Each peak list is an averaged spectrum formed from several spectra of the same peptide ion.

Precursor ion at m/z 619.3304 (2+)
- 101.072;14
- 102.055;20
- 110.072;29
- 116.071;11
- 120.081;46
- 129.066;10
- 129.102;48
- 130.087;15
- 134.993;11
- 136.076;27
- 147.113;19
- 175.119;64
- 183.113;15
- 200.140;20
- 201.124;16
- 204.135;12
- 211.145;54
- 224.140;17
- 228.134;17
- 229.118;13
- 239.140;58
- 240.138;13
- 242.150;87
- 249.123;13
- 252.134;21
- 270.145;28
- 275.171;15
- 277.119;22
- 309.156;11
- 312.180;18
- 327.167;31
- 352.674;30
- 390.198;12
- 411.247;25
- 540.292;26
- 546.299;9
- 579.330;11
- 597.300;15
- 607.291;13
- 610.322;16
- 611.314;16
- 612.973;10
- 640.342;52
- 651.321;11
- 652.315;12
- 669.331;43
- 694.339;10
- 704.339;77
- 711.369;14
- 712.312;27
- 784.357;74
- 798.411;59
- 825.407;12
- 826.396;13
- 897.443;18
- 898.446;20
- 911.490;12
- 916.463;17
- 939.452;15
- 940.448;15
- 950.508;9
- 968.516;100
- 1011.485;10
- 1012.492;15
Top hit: (ac)-NIGISAHIDAGK
Posterior probability: 99%
Molecular formula: C53H88N16O18
Backbone bonds with an ion: 8 of 11
Protein match: Elongation factor G (fusA, P0A6M8)
Stretches of unproven order: N1-I2, S5-A6, H7-I8
Assignments: 110.072 -> imm H, 129.066 -> a(1), 129.102 -> y(1)-H2O, 130.087 -> y(1)-NH3, 147.113 -> y(1), 204.135 -> y(2), 242.150 -> a(2), 252.134 -> b(2)-H2O, 270.145 -> b(2), 275.171 -> y(3), 309.156 -> b(3)-H2O, 327.167 -> b(3), 390.198 -> y(4), 610.322 -> p-H2O^2, 640.342 -> y(6), 798.411 -> y(8), 911.490 -> y(9), 950.508 -> y(10)-H2O, 968.516 -> y(10)

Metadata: The sample comes from Escherichia coli. Acquired with HCD fragmentation.